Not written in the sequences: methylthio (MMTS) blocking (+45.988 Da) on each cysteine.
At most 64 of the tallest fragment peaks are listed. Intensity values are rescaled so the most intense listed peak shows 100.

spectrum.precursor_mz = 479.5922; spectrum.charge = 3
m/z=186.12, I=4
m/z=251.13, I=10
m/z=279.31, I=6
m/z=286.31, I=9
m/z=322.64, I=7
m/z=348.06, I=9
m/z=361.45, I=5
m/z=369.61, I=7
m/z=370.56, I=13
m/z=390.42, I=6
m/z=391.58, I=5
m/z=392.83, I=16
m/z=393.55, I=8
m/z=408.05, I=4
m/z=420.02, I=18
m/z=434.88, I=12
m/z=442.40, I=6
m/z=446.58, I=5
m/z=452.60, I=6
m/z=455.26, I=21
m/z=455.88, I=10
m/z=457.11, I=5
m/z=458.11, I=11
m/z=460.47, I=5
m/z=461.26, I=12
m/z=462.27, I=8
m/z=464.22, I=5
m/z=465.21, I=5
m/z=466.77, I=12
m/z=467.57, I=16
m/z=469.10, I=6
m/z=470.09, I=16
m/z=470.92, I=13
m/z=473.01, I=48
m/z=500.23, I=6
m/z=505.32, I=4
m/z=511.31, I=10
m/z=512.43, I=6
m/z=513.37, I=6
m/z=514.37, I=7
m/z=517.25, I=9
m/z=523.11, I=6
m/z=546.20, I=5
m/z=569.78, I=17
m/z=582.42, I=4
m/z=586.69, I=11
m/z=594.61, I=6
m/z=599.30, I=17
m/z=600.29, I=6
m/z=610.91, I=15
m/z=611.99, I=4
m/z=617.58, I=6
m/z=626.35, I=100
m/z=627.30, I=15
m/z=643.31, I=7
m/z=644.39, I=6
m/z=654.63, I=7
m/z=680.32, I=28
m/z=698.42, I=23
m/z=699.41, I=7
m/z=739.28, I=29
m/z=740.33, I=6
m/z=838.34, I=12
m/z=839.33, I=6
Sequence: GKINSVVLDSCKK
Est. probability: 99%
Theoretical neutral mass: 1435.7527 Da
Backbone bonds with an ion: 6 of 12
Protein: Adenylyl cyclase-associated protein (BEMITA_LOCUS1796, A0A9P0A2S8)
Residues: 307-319
Organism: Bemisia tabaci
Residues the ladder does not order: G1-K2, N4-S5, L8-D9, S10-K13
Identified fragments: 186.12: b2, 251.13: b5^2, 370.56: y6^2, 420.02: y7^2, 500.23: b5, 511.31: y4, 569.78: y10^2, 599.30: b6, 600.29: b6 13C, 626.35: y11^2 or y5, 698.42: b7, 699.41: b7 13C, 739.28: y6, 740.33: y6 13C, 838.34: y7, 839.33: y7 13C

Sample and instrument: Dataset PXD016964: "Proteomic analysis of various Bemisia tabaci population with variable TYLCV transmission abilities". Organism of origin: Bemisia tabaci. The sample: material: whole adult insects; medium: cotton seedlings. Digestion: trypsin. Recorded on LTQ Orbitrap Velos. Fragment tolerance: 0.5 m/z.